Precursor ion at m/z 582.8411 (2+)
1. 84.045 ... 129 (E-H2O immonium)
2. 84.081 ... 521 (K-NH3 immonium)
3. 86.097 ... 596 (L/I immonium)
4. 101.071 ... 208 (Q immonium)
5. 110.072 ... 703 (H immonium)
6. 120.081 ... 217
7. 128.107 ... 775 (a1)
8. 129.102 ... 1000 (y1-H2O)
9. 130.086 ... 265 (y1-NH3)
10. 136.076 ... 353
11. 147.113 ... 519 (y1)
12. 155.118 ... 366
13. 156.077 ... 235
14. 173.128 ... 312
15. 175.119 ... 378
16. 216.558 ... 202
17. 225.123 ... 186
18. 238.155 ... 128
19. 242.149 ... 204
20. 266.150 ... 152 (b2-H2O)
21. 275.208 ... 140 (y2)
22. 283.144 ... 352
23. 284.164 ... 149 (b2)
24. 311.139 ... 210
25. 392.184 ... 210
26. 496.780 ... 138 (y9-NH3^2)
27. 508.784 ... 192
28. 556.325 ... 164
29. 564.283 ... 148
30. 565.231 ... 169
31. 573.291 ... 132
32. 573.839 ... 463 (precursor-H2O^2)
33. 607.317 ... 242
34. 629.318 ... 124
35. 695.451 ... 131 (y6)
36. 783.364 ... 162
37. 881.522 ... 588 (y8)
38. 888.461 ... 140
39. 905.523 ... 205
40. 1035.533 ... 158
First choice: [+42.0106]-LQGEIAHVKK
Confidence in the match: 0.35
Alternatives: -
Precursor neutral mass: 1163.668 Da

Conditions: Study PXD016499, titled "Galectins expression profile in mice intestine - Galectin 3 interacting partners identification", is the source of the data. This sample is of Mus musculus origin. Enzymatic digestion was performed using trypsin. Acquired with HCD fragmentation.